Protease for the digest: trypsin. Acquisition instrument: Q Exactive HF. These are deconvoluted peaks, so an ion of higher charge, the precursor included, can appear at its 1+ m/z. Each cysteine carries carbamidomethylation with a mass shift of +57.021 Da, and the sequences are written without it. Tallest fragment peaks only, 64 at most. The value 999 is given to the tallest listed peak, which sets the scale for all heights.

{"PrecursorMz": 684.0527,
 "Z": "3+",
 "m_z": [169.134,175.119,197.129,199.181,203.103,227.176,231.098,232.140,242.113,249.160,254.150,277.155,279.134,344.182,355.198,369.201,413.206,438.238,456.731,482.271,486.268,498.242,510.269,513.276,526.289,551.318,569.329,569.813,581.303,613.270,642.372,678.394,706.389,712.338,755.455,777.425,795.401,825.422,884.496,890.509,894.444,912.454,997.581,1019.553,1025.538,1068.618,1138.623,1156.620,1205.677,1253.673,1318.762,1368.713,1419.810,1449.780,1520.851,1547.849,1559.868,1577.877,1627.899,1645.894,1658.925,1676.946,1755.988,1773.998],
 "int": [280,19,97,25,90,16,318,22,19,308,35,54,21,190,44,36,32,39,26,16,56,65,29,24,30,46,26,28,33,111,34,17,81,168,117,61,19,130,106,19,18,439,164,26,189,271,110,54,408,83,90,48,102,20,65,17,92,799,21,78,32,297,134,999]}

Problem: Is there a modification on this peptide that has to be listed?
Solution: None to report.

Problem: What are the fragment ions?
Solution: 1773.998 is y18; 1577.877 is y16; 1205.677 is y12; 249.160 is a2; 1676.946 is y17; 169.134 is internal PV-CO; 1068.618 is y11; 997.581 is y10; 1755.988 is y18-H2O; 755.455 is y8; 884.496 is y9; 1419.810 is y14; 197.129 is internal PV; 1559.868 is y16-H2O; 203.103 is internal TT; 1318.762 is y13; 1520.851 is y15; 486.268 is y6; 277.155 is b2; 355.198 is internal PVGT; 254.150 is internal PVG; 642.372 is y7; 1658.925 is y17-H2O; 569.329 is internal PVGTTI; 1547.849 is b14-NH3

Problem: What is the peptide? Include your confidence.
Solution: YIPVGTTIHAIELRPGGGAK (99%)

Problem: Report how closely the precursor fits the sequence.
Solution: A theoretical m/z of 684.0530 puts the error at -0.4 ppm.

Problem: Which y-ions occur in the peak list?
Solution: y6, y7, y8, y9, y10, y11, y12, y13, y14, y15, y16, y17 and y18.